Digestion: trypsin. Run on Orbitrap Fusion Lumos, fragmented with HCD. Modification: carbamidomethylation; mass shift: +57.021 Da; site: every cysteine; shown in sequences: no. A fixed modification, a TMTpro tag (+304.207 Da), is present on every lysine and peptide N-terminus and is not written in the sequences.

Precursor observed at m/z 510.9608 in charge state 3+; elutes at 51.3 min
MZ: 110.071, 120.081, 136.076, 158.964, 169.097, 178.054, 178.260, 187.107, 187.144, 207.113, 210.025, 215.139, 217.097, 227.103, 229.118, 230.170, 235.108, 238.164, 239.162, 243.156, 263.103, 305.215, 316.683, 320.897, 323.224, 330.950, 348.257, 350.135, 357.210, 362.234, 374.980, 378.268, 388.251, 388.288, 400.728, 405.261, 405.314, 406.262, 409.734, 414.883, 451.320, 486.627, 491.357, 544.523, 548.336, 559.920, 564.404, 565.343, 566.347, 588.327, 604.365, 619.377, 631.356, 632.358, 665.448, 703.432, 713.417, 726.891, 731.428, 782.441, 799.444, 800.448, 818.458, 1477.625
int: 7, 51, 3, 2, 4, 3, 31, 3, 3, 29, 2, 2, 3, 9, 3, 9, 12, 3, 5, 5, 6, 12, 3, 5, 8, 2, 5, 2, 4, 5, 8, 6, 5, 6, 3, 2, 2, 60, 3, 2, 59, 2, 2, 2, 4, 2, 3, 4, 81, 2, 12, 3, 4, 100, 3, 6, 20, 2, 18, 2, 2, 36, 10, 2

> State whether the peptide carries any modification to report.
No, none.

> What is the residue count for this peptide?
Residue count: 8.

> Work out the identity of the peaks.
y1 +K 451.32
y2 +D 566.35
y3 +F 713.42
y3++ 357.21
y4 +S 800.45
y4++ 400.73
b1 +T 406.26
b3 +PE 632.36
b4 +V 731.43
b5 +S 818.46
y2-H2O 548.34
y4-H2O 782.44
a1 378.27
a3 604.37
a4 703.43
internal-VS-H2O 169.10
internal-VS 187.11
internal-SF-CO 207.11
internal-SF-H2O 217.10
internal-PE 227.10
internal-EV 229.12
internal-SF 235.11
internal-FD 263.10
internal-SFD 350.14
immonium F 120.08
cleaved tag 305.22

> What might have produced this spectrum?
  TPEVSFDK [99%]

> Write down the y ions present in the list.
y1, y2, y3 and y4.

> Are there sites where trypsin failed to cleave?
No site was missed.

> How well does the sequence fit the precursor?
The calculated value is m/z 510.9602, and the resulting error is +1.3 ppm.

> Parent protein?
Complex I intermediate-associated protein 30, mitochondrial (Ndufaf1, Q9CWX2), residues 78 to 85.